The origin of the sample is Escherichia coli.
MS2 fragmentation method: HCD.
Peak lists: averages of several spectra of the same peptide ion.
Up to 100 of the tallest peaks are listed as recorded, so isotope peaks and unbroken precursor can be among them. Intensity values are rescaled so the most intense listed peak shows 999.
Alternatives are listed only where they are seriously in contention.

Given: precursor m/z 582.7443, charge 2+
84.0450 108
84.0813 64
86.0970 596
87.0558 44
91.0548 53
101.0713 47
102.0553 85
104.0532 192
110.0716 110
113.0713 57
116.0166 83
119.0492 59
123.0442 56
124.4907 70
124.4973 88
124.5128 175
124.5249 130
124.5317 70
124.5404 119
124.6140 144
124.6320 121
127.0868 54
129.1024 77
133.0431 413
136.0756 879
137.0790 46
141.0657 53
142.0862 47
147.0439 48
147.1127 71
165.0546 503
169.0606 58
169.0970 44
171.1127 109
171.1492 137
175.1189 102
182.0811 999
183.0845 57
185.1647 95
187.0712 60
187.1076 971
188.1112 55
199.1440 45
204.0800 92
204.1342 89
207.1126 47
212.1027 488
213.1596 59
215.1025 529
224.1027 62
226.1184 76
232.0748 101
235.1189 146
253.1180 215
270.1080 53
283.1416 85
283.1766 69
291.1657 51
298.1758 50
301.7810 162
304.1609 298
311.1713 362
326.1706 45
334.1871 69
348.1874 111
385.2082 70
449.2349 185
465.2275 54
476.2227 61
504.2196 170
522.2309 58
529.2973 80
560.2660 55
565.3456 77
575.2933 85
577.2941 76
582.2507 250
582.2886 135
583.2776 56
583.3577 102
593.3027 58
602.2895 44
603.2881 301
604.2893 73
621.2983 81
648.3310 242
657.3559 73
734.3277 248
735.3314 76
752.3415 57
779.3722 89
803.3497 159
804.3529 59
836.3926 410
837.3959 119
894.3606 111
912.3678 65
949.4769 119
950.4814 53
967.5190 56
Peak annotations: 182.08 is y1 | 136.08 is imm(Y) | 133.04 is imm(C(cam)) | 603.29 is b6-H2O | 734.33 is b7-H2O | 253.12 is y2 | 104.05 is imm(M) | 504.22 is b5-H2O | 894.36 is b8-H2O | 110.07 is imm(H) | 84.05 is imm(E-H2O) | 102.06 is a1 | 621.30 is b6 | 735.33 is b7-H2O iso1 | 604.29 is b6-H2O iso1 | 334.19 is internal PHV | 912.37 is b8 | 187.07 is b2 | 593.30 is a6 | 522.23 is b5 | 169.06 is b2-H2O | 752.34 is b7 | 183.08 is y1 iso1 | 465.23 is internal PHVM | 270.11 is b3-H2O | 137.08 is imm(Y) iso1
Putative peptide: EGTPHVMC(cam)AY
How sure: 0.99
Modified residues: carbamidomethylation on C8 | Formula: C49H73N13O16S2 | Calculated mass: 1163.4740 Da | Protein's organism: Escherichia coli | Residues the ladder does not order: E1-G2, T3-H5